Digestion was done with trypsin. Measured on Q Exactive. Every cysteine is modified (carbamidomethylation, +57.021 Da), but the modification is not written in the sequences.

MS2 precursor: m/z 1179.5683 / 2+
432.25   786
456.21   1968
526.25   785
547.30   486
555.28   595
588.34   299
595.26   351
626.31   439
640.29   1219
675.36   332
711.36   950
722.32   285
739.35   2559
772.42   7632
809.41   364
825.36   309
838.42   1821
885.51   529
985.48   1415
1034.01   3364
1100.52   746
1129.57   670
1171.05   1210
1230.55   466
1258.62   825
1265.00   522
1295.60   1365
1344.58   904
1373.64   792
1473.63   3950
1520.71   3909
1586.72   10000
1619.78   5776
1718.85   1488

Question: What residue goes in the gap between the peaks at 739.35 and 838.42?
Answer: They sit 99.07 apart, and that matches valine (V) (residue mass 99.07).

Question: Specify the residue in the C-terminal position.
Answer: Residue: lysine (K).

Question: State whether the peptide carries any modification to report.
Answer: No modifications to list.

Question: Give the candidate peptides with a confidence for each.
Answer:
1. AGYPHNVVFDEDEIPSGVDVAK: 99%

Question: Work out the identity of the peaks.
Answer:
m/z 1586.72: b14
m/z 772.42: y8
m/z 1619.78: y15
m/z 1473.63: b13
m/z 1520.71: y14
m/z 1034.01: y19++
m/z 739.35: b7
m/z 456.21: int(PSGVD)
m/z 838.42: b8
m/z 1718.85: y16
m/z 985.48: b9
m/z 640.29: b6
m/z 1171.05: p-NH3++
m/z 711.36: a7
m/z 1344.58: b12
m/z 1258.62: y12
m/z 1373.64: y13
m/z 432.25: y4
m/z 526.25: b5
m/z 1100.52: b10
m/z 1129.57: y11
m/z 555.28: int(PSGVDV)
m/z 885.51: y9
m/z 675.36: y7
m/z 588.34: y6
m/z 722.32: b7-NH3